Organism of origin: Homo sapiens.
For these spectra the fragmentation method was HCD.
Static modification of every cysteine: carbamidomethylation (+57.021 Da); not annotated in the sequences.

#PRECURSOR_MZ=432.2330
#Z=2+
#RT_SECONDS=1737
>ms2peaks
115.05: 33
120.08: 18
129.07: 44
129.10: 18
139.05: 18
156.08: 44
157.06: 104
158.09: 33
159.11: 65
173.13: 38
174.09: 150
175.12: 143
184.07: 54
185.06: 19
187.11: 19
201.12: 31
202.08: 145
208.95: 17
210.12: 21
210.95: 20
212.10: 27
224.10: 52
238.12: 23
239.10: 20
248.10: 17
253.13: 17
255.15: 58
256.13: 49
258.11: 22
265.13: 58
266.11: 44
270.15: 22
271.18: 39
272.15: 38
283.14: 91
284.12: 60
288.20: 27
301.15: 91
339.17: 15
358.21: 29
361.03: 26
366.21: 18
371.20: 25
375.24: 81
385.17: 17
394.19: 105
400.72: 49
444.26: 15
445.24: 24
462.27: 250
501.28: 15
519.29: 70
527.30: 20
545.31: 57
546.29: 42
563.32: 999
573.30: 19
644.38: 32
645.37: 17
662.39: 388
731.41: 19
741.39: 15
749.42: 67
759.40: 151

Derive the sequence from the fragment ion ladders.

With m/z 432.2330 and charge 2+, the precursor has a neutral mass of 862.451 Da.

y series (read from the C-terminus; start 19.018, water plus a proton):
y1 175.12: +156.10 = R
y2 288.20: +113.08 = L/I
y3 375.24: +87.04 = S
y4 462.27: +87.03 = S
y5 563.32: +101.05 = T
y6 662.39: +99.07 = V
y7 749.42: +87.03 = S
Going from the last y ion to the whole peptide (MH+): 114.04 = N

b ladder, starting at 1.007 for a proton, read from the N-terminus:
b2 202.08: +201.07 = a gap that could be N + S
b3 301.15: +99.07 = V

Spectrum assigned to NSVTSSLR (calc. 862.451 Da). Caveat: nothing in these steps tells L from I.

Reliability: 99%
Identified fragments: 158.09 -> y1-NH3, 159.11 -> internal SV-CO, 173.13 -> internal VT-CO, 174.09 -> a2, 175.12 -> y1, 184.07 -> b2-H2O, 185.06 -> b2-NH3, 187.11 -> internal SV, 201.12 -> internal VT, 202.08 -> b2, 271.18 -> y2-NH3, 283.14 -> b3-H2O, 284.12 -> b3-NH3, 288.20 -> y2, 301.15 -> b3, 358.21 -> y3-NH3, 366.21 -> y7-H2O++, 375.24 -> y3, 385.17 -> b4-NH3, 444.26 -> y4-H2O, 445.24 -> y4-NH3, 462.27 -> y4, 545.31 -> y5-H2O, 546.29 -> y5-NH3, 563.32 -> y5, 644.38 -> y6-H2O, 662.39 -> y6, 731.41 -> y7-H2O, 749.42 -> y7